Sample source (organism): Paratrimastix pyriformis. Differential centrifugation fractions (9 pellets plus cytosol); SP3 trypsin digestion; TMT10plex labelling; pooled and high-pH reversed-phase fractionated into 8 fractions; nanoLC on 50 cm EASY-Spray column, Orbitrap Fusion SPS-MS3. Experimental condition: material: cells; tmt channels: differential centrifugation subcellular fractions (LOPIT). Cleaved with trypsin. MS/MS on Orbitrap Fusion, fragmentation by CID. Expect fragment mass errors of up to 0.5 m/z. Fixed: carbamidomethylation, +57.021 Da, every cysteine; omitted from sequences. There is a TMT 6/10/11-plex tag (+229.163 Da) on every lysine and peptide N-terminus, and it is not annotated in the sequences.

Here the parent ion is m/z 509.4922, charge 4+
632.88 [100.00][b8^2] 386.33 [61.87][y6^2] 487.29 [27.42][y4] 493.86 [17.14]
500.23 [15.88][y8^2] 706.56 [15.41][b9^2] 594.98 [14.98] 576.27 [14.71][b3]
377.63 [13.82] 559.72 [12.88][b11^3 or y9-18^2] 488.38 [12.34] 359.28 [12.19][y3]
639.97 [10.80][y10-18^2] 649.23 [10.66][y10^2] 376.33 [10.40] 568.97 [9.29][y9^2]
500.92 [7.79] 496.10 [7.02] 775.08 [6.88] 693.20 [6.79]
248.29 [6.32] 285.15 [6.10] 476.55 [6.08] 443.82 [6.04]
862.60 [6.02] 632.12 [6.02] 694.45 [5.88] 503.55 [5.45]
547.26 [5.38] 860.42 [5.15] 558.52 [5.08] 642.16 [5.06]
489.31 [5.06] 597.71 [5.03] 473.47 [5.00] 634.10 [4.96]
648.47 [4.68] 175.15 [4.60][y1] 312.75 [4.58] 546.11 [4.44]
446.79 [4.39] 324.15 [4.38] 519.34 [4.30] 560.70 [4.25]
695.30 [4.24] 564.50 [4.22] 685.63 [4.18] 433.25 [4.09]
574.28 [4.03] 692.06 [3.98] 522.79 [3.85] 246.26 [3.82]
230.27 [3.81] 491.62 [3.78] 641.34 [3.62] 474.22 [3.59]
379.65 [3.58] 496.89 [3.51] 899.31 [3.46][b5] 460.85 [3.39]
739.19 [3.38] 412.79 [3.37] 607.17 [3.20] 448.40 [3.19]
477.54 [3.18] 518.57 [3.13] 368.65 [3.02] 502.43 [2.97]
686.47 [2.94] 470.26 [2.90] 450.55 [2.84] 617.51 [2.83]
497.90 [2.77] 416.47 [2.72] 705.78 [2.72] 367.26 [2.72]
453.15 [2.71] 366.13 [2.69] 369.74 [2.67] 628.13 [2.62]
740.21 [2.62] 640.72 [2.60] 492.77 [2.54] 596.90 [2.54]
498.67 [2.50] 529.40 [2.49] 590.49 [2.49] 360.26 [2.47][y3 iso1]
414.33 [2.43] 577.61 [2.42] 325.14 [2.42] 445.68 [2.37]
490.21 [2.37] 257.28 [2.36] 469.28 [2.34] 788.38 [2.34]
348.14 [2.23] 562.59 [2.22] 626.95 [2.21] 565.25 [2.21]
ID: DCAYCHIDFHQLAR
Certainty: very high
Modified residues: only the fixed ones; Precursor error: -0.3 ppm; From protein: Uncharacterized protein (PAPYR_440, A0ABQ8UXI1); Residues whose order the peaks leave open: D1-A3, I7-D8, L12-A13